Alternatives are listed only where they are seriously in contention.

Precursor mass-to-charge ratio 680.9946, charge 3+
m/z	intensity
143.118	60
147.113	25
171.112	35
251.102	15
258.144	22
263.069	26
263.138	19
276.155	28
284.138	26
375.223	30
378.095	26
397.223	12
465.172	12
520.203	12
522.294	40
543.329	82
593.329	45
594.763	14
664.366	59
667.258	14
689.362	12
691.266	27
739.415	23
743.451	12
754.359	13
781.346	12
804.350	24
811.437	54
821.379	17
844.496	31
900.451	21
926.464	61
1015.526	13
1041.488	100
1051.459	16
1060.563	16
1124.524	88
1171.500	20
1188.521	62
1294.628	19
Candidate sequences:
- QSEHPELC[Carbamidomethyl]SETSIPWIK [high, 90%]
Mods: carbamidomethylation on C8 | Molecular formula: C89H137N23O30S | Mass error: -0.1 ppm | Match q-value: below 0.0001 | Protein: Secretory phospholipase A2 receptor (PLA2R1, Q13018) | Position in protein: 1240-1256 | Taxon: Homo sapiens | Observed mass: 2039.962 Da | Order taken from the database: Q1-L7, S9-E10, S12-I13, P14-I16
Ions assigned:
143.118	60	?
147.113	25	y1
171.112	35	?
251.102	15	?
258.144	22	?
263.069	26	?
263.138	19	?
276.155	28	?
284.138	26	?
375.223	30	?
378.095	26	?
397.223	12	?
465.172	12	b4-NH3
520.203	12	?
522.294	40	?
543.329	82	y4
593.329	45	?
594.763	14	?
664.366	59	?
667.258	14	?
689.362	12	?
691.266	27	b6-NH3
739.415	23	?
743.451	12	y6
754.359	13	?
781.346	12	?
804.350	24	b7-NH3
811.437	54	?
821.379	17	b7
844.496	31	y7
900.451	21	?
926.464	61	?
1015.526	13	?
1041.488	100	?
1051.459	16	?
1060.563	16	y9
1124.524	88	?
1171.500	20	?
1188.521	62	?
1294.628	19	?

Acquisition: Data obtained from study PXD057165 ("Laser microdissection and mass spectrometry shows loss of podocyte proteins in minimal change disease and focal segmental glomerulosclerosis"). Sample species: Homo sapiens. Conditions of this sample: material: kidney glomeruli (laser-microdissected, FFPE biopsy); clinical group: membranous nephropathy. Proteins were digested with trypsin. Acquisition instrument: Q Exactive.